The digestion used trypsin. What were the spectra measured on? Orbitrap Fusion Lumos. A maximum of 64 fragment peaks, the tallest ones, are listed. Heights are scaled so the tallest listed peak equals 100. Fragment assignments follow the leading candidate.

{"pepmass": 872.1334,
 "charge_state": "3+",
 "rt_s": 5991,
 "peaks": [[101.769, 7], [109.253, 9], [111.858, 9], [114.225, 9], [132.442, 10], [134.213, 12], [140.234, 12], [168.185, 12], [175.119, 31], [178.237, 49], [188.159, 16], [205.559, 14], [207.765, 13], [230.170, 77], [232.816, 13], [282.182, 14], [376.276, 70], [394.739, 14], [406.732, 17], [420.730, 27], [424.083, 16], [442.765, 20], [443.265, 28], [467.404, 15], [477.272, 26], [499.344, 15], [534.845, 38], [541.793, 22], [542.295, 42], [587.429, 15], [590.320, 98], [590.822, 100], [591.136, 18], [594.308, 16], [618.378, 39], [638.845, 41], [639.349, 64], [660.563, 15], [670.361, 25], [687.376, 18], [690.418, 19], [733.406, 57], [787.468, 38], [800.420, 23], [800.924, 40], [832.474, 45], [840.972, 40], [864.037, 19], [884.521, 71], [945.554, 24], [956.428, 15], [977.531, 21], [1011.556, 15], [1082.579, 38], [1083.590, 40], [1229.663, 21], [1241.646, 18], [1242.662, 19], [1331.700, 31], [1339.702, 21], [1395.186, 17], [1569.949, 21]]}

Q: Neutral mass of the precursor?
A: 2613.378 Da, from (m/z − 1.00728) × 3.

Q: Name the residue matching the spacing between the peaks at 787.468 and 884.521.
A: Gap: 97.053 | Match: proline (P) | Residue mass: 97.053

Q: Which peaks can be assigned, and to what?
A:
y1 +K(+229.16)	376.276
y3 +WQ	690.418
y4 +P	787.468
y5 +P	884.521
y5++	442.765
y8 +PEM	1241.646
b6++	420.730
b7++ +I	477.272
b8 +E	1082.579
b8++	541.793
b9++ +P	590.320
b10++ +P	638.845
b11++ +P	687.376
b13++ +PE	800.420
whole tag	230.170
b9++ isotope	590.822
b10++ isotope	639.349
b13++ isotope	800.924
b8 isotope	1083.590

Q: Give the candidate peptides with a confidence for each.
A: (+229.16)-GGRPNEIEPPPPEMPPWQK(+229.16), 99%

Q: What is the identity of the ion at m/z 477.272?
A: The identity of the m/z 477.272 peak is b7++: the first 7 residues (GGRPNEI), charge 2+.